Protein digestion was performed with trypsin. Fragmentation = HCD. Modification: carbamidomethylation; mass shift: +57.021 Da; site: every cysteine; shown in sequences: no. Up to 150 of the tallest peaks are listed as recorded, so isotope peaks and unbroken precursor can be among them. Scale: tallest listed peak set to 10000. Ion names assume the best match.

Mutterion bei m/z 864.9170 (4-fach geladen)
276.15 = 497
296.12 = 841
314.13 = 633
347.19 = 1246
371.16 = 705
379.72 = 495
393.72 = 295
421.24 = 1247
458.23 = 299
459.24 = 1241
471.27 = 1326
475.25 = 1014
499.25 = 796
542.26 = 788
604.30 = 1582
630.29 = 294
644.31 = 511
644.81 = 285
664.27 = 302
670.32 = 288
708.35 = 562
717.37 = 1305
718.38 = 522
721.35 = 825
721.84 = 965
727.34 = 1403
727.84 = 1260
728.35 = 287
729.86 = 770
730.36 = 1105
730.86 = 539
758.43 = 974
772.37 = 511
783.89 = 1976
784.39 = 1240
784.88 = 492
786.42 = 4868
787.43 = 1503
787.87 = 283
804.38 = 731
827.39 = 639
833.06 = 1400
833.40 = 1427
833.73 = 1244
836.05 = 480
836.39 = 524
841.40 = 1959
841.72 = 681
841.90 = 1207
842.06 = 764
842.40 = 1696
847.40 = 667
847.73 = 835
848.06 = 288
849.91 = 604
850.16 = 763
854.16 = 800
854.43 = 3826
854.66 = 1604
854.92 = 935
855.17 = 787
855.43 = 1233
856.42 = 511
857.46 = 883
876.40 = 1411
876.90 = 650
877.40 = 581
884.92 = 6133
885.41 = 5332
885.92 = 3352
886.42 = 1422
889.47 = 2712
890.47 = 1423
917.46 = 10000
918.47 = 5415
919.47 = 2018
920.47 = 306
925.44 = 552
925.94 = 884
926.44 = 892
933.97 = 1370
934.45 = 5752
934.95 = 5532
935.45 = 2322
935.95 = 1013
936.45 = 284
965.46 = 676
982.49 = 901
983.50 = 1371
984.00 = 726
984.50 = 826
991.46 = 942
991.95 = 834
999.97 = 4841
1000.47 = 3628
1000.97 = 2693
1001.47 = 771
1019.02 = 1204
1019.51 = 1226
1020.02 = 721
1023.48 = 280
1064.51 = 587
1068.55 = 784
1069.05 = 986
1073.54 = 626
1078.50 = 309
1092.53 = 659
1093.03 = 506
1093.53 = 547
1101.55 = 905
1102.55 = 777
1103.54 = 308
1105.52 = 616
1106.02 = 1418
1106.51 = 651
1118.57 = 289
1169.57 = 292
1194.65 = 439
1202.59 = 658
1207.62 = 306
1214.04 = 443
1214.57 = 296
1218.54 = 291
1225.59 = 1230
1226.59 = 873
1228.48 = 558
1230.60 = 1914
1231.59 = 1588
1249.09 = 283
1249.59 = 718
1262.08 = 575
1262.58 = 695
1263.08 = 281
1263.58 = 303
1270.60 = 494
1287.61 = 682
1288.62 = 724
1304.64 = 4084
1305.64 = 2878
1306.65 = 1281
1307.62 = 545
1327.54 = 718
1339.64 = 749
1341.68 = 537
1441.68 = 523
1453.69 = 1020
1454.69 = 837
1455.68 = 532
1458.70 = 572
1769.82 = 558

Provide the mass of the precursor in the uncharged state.
(m/z − 1.00728) × 4 = 3455.639 Da.

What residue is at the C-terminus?
K (lysine).

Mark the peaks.
276.15 is y2 +EK | 347.19 is y3 +A | 475.25 is y4 +Q | 604.30 is y5 +E | 717.37 is y6 +L | 854.43 is y7 +H | 982.49 is y8 +Q | 1225.59 is y10 +GW | 1339.64 is y11 +N | 670.32 is y11++ | 1453.69 is y12 +N | 727.34 is y12++ | 783.89 is y13++ +I | 841.40 is y14++ +D | 884.92 is y15++ +S | 934.45 is y16++ +V | 999.97 is y17++ +M | 1270.60 is y22++ | 847.40 is y22+++ | 471.27 is b4 | 786.42 is b7 +PAF | 393.72 is b7++ | 917.46 is b8 +M | 459.24 is b8++ | 1101.55 is b10 +PS | 1230.60 is b11 +E | 1287.61 is b12 +G | 644.31 is b12++ | 1458.70 is b13 +K(carb) | 729.86 is b13++ | 458.23 is y4-NH3 | 965.46 is y8-NH3 | 876.40 is y15-NH3++ | 925.44 is y16-H2O++ | 925.94 is y16-NH3++ | 991.46 is y17-NH3++ | 1105.52 is y19-NH3++ | 1262.08 is y22-NH3++ | 499.25 is b9-NH3++ | 1441.68 is b13-NH3 | 721.35 is b13-NH3++ | 758.43 is a7 | 889.47 is a8 | 1202.59 is a11 | 296.12 is int PSE-H2O | 314.13 is int PSE | 371.16 is int PSEG | 644.81 is b12++ isotope | 718.38 is y6 isotope | 721.84 is b13-NH3++ isotope | 727.84 is y12++ isotope | 728.35 is y12++ 2nd isotope | 730.36 is b13++ isotope | 730.86 is b13++ 2nd isotope | 784.39 is y13++ isotope | 784.88 is y13++ 2nd isotope | 787.43 is b7 isotope | 841.90 is y14++ isotope | 842.40 is y14++ 2nd isotope | 847.73 is y22+++ isotope | 848.06 is y22+++ 2nd isotope | 876.90 is y15-NH3++ isotope | 877.40 is y15-NH3++ 2nd isotope | 885.41 is y15++ isotope | 885.92 is y15++ 2nd isotope | 886.42 is y15++ 3rd isotope | 890.47 is a8 isotope | 918.47 is b8 isotope | 919.47 is b8 2nd isotope | 920.47 is b8 3rd isotope | 926.44 is y16-NH3++ isotope | 934.95 is y16++ isotope | 935.45 is y16++ 2nd isotope | 935.95 is y16++ 3rd isotope | 1000.47 is y17++ isotope | 1000.97 is y17++ 2nd isotope | 1001.47 is y17++ 3rd isotope | 1102.55 is b10 isotope | 1106.02 is y19-NH3++ isotope | 1226.59 is y10 isotope | 1231.59 is b11 isotope | 1262.58 is y22-NH3++ isotope | 1263.08 is y22-NH3++ 2nd isotope | 1263.58 is y22-NH3++ 3rd isotope | 1288.62 is b12 isotope | 1454.69 is y12 isotope

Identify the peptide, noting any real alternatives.
LSNRPAFMPSEGK(carb)MVSDINNGWQHLEQAEK (confidence 0.99)